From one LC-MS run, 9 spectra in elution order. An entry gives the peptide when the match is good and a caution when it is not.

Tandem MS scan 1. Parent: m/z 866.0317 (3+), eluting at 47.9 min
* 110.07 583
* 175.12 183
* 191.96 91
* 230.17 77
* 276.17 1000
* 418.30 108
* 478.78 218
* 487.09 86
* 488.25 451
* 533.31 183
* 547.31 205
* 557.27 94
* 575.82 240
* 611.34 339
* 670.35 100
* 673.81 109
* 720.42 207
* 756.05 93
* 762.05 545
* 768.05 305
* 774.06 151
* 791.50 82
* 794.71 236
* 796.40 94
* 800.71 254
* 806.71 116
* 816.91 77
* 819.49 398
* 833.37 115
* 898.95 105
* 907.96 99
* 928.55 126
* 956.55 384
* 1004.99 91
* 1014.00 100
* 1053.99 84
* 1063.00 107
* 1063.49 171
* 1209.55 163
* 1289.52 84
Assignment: [TMTpro]-LSQSVHHGASS[Phospho]EGS[Phospho]LS[Phospho]PDTR
Match confidence: tentative
Competing matches: [TMTpro]-LSQSVHHGAS[Phospho]SEGS[Phospho]LS[Phospho]PDTR, speculative; [TMTpro]-LSQSVHHGAS[Phospho]S[Phospho]EGSLS[Phospho]PDTR, speculative
Matched peaks (top candidate):
276.17 y2
110.07 immonium H
488.25 y4
819.49 b5
956.55 b6
611.34 b9++
575.82 b8++
478.78 b6++
720.42 b4
547.31 b7++
175.12 y1
928.55 a6
833.37 precursor-H3PO4+++
418.30 b1
670.35 y6-H3PO4
557.27 y5-H3PO4
791.50 a5

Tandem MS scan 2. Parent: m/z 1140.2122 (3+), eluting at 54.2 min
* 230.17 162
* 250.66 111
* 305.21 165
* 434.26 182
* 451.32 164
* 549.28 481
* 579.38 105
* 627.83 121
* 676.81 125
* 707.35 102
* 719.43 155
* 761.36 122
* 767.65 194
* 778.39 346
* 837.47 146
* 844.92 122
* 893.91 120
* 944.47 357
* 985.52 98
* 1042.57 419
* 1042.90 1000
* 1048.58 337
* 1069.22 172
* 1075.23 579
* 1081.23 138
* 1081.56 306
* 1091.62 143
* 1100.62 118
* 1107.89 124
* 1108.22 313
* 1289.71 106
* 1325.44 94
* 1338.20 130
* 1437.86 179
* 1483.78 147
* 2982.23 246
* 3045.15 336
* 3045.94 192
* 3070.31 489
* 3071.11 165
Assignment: [TMTpro]-ENS[Phospho]AAPS[Phospho]PGRPQSAS[Phospho]PAK[TMTpro]EEQK[TMTpro]
Match confidence: fair
Competing matches: [TMTpro]-ENS[Phospho]AAPS[Phospho]PGRPQS[Phospho]ASPAK[TMTpro]EEQK[TMTpro], speculative; [TMTpro]-ENS[Phospho]AAPSPGRPQS[Phospho]AS[Phospho]PAK[TMTpro]EEQK[TMTpro], speculative
Matched peaks (top candidate):
434.26 b1
1437.86 y7
305.21 whole tag
451.32 y1
719.43 y7++
837.47 y4
1100.62 y15-H3PO4++
579.38 y2
985.52 y12-H2O++

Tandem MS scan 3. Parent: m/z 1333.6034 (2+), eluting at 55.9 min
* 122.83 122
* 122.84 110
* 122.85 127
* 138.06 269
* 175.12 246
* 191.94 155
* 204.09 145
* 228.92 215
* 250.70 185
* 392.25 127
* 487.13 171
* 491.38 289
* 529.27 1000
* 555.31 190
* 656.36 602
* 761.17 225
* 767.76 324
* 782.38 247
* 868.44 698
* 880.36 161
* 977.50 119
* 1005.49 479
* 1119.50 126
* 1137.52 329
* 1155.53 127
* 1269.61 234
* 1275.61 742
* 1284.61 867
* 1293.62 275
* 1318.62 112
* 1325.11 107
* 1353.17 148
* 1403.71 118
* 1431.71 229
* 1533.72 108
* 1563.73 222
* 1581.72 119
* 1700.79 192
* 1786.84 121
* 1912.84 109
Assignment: [TMTpro]-SYTPDHPSELPEEPSS[Phospho]PQER
Match confidence: good
Matched peaks:
529.27 y4
1284.61 precursor-H3PO4++
868.44 b5
656.36 b3
1005.49 b6
1137.52 y10-H3PO4
782.38 y7-H3PO4
175.12 y1
1431.71 b10
1563.73 y14-H3PO4
1700.79 y15-H3PO4
555.31 b2
880.36 y7
392.25 b1
1786.84 b13
977.50 a6
1403.71 a10
1318.62 b9

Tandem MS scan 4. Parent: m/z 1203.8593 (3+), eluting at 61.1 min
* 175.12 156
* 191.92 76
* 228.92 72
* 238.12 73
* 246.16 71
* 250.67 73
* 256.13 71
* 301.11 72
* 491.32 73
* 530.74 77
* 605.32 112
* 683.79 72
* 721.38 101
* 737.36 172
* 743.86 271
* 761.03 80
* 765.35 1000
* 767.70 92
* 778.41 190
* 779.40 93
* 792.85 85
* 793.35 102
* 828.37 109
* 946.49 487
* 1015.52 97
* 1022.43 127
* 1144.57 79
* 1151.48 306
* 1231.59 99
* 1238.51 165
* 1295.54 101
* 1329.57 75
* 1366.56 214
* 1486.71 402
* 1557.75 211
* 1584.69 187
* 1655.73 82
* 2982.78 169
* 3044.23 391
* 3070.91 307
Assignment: [TMTpro]-GEGGC[Carbamidomethyl]PC[Carbamidomethyl]ESGAGGDASTVAPSASES[Phospho]PAGSSSTLAR at M+1
Match confidence: firm
Matched peaks:
765.35 b5
946.49 y10
1486.71 y16-H3PO4
3044.23 b30-H2O
1151.48 b8
743.86 y16-H3PO4++
1366.56 b11
1557.75 y17-H3PO4
778.41 y8
1584.69 y16
737.36 a5
1238.51 b9
175.12 y1
1022.43 b7
605.32 b4
828.37 y17++
793.35 y16++ iso1
721.38 y7
1295.54 b10
1231.59 y13-H3PO4
1015.52 y11-H3PO4
792.85 y16++
1655.73 y17
1144.57 y12-H3PO4
1329.57 y13
238.12 internal APS-H2O
301.11 internal AGGD
246.16 y2
256.13 internal APS

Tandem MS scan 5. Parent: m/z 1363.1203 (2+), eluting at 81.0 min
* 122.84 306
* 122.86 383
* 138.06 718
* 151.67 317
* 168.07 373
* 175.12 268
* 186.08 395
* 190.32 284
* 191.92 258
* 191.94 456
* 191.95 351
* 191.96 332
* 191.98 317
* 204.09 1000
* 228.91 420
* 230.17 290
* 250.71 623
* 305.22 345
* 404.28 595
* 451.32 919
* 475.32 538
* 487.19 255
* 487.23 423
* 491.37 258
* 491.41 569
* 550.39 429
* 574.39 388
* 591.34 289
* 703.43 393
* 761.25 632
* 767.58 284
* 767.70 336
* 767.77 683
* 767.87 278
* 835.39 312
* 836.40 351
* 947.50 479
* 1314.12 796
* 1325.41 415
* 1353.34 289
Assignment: [TMTpro]-VAVEEDAES[Phospho]EDEDEEDVK[TMTpro]
Match confidence: good
Matched peaks:
451.32 y1
1314.12 precursor-H3PO4++
404.28 b1
475.32 b2
947.50 b6
550.39 y2
703.43 b4
574.39 b3
305.22 whole tag

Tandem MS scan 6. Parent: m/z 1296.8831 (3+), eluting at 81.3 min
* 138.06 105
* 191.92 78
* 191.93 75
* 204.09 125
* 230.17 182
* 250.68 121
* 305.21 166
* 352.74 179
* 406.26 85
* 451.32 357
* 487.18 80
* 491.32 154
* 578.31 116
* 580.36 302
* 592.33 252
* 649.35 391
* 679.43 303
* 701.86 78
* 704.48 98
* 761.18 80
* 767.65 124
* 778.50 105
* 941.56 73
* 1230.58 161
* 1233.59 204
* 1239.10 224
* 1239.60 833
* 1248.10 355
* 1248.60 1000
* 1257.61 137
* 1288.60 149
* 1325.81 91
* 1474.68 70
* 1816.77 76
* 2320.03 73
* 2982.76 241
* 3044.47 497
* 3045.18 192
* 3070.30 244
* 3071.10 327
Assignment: [TMTpro]-DGTAPPPQS[Phospho]PSS[Phospho]PGSGQDEDWSDEES[Phospho]PRK[TMTpro]
Match confidence: speculative
Competing matches: [TMTpro]-DGTAPPPQS[Phospho]PSSPGSGQDEDWS[Phospho]DEES[Phospho]PRK[TMTpro], speculative; [TMTpro]-DGTAPPPQS[Phospho]PSSPGS[Phospho]GQDEDWSDEES[Phospho]PRK[TMTpro], speculative; [TMTpro]-DGTAPPPQS[Phospho]PS[Phospho]SPGSGQDEDWSDEES[Phospho]PRK[TMTpro], speculative
Matched peaks (top candidate):
649.35 b4
451.32 y1
352.74 y3++
305.21 whole tag
578.31 b3
704.48 y3

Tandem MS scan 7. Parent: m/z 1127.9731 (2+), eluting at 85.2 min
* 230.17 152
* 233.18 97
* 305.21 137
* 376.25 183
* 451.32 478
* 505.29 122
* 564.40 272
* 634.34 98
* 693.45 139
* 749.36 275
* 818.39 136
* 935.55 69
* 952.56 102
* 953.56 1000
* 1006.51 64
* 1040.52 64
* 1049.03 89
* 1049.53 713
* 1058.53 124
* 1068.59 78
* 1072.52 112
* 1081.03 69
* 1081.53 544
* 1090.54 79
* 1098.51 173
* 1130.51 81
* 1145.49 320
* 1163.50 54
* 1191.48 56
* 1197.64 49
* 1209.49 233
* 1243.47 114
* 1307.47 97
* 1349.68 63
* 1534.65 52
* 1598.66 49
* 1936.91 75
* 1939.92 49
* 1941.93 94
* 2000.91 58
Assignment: [TMTpro]-AEET[Phospho]DVDDEFERPTMS
Match confidence: speculative
Matched peaks:
1209.49 y10-NH3
376.25 b1
305.21 whole tag
505.29 b2
634.34 b3

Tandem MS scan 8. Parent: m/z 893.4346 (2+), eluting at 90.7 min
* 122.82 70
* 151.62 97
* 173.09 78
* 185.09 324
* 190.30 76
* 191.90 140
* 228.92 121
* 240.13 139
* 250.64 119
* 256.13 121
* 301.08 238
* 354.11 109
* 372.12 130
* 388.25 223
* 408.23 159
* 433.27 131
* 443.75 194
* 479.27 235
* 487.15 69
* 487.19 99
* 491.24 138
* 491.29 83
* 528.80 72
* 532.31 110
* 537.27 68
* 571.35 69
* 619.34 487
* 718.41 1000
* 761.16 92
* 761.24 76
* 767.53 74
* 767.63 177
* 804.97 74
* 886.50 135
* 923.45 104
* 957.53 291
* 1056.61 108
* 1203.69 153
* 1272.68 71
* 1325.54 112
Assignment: [TMTpro]-QADVPAAVTDAAATT[Phospho]
Match confidence: fair
Competing matches: [TMTpro]-QADVPAAVTDAAAT[Phospho]T, speculative
Matched peaks (top candidate):
718.41 b4
619.34 b3
957.53 b7
301.08 y2
240.13 internal PAA
886.50 b6
433.27 b1
372.12 y3
354.11 y3-H2O
1056.61 b8
173.09 internal AT
1272.68 b10

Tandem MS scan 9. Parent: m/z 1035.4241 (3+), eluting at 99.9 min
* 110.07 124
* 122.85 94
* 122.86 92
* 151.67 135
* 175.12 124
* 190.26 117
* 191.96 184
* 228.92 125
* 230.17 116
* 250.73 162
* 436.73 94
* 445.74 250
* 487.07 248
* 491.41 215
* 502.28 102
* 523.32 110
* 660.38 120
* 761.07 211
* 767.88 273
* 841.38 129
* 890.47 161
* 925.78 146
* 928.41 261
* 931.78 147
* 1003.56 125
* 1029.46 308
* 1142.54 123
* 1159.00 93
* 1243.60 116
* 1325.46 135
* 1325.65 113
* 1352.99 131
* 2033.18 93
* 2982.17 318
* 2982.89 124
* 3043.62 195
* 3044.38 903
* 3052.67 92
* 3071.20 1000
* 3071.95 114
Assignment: [TMTpro]-AFHTEIS[Phospho]S[Phospho]S[Phospho]ENNTLTSSNTYNSR
Match confidence: fair
Matched peaks:
1029.46 y9
928.41 y8
445.74 b5++
890.47 b5
841.38 y7
1003.56 b6
110.07 immonium H
175.12 y1
1142.54 y10
660.38 b3
1243.60 y11
523.32 b2
502.28 b6++
436.73 b5-H2O++

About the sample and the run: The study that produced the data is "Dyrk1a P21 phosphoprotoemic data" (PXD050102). Sample origin: Mus musculus. The proteins were cleaved with trypsin. Setup: Orbitrap Fusion, HCD.